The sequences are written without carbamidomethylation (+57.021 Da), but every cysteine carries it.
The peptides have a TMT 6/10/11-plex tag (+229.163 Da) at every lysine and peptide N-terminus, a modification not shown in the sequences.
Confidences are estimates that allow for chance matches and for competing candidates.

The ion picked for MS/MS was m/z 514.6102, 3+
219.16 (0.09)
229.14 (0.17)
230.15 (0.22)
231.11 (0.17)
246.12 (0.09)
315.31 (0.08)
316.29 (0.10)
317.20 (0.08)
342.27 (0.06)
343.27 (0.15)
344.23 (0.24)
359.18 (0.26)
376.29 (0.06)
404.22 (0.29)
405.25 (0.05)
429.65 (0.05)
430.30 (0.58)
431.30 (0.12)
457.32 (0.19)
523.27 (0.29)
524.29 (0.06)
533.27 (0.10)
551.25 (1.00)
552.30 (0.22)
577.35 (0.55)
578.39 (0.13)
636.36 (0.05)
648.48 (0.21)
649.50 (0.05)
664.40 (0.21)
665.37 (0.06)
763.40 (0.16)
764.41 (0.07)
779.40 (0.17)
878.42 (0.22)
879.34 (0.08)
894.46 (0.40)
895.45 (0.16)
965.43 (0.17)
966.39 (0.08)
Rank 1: SSFIDDAFALAR (firm)
Precursor error: -0.0 ppm
Matched intensity: 82%
Bond coverage: 10 of 11
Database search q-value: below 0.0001
Neutral mass: 1540.809 Da
Order taken from the database: A11-R12
Annotation: [(229.14, "y2-NH3"), (246.12, "y2"), (317.20, "b1"), (342.27, "y3-NH3"), (359.18, "y3"), (376.29, "a2"), (404.22, "b2"), (405.25, "b2 M+1"), (430.30, "y4"), (431.30, "y4 M+1"), (523.27, "a3"), (533.27, "b3-H2O"), (551.25, "b3"), (552.30, "b3 M+1"), (577.35, "y5"), (578.39, "y5 M+1"), (636.36, "a4"), (648.48, "y6"), (649.50, "y6 M+1"), (664.40, "b4"), (665.37, "b4 M+1"), (763.40, "y7"), (764.41, "y7 M+1"), (779.40, "b5"), (878.42, "y8"), (879.34, "y8 M+1"), (894.46, "b6"), (895.45, "b6 M+1"), (965.43, "b7"), (966.39, "b7 M+1")]

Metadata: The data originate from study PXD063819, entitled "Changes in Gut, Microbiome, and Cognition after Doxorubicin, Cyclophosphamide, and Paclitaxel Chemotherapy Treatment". The specimen is from Mus musculus. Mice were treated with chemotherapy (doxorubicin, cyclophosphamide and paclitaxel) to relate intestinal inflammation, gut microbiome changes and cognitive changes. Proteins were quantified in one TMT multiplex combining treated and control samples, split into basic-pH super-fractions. Digestion was done with trypsin. Instrument: Orbitrap Eclipse. MS2 resolution: low (0.5 m/z tolerance).